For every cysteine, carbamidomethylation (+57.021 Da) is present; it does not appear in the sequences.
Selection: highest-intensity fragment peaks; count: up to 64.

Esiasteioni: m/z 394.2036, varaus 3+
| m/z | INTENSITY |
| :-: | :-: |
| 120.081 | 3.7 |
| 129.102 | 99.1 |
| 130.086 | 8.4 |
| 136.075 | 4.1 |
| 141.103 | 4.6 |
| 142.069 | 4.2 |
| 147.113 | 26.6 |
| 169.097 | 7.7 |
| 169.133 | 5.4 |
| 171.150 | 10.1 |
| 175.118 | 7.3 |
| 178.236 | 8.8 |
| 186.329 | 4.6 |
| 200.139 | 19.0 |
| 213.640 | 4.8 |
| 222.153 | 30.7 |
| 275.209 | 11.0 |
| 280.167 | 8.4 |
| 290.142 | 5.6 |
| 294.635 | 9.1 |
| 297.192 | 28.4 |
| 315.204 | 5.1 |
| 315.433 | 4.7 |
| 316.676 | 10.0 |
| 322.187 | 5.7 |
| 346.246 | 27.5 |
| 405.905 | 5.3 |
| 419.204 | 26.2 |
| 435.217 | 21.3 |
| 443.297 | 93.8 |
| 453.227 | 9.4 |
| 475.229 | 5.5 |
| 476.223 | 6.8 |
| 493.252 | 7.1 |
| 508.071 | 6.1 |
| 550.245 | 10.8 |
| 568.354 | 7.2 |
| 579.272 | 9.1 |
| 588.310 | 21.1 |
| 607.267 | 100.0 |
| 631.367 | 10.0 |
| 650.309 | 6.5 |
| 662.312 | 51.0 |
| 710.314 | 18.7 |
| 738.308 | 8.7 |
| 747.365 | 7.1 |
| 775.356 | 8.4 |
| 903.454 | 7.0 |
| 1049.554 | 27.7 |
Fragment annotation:
- 120.081: imm(F)
- 129.102: y1-H2O
- 130.086: y1-NH3
- 141.103: PA-CO internal
- 147.113: y1
- 169.097: PA internal
- 200.139: AK internal
- 213.640: y4-NH3++
- 222.153: y4++
- 275.209: y2
- 297.192: PAK internal
- 346.246: y3
- 419.204: FRN(deam) internal
- 435.217: b3
- 443.297: y4
- 476.223: FRN(deam)G internal
- 550.245: b4
- 579.272: a5
- 607.267: b5
- 631.367: y6
- 710.314: a6
- 738.308: b6
- 1049.554: y9
Best match: MFRN(deam)GMPAKK, 0.98
Modifications: deamidation on N4 | Calculated monoisotopic mass: 1179.5893 Da | Intensity explained: 72% | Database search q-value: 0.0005 | Measured neutral mass: 1179.589 Da | Residues whose order the peaks leave open: F2-R3

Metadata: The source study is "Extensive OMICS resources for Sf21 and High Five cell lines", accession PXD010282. The study covers Spodoptera frugiperda and Trichoplusia ni. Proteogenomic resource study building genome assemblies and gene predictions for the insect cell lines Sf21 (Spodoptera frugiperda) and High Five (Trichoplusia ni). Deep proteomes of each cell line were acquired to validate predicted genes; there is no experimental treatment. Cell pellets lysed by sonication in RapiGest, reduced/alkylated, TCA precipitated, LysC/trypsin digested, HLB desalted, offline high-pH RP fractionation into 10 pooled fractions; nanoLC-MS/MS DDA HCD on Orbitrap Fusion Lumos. Sample details: strain: High Five; material: cells; extract: tryptic peptides, high pH reversed-phase prefractionated; method: MaxQuant Andromeda peak list, HCD FTMS. The digestion used trypsin. The peak lists were processed by MaxQuant, which moves fragments of known charge to their 1+ m/z.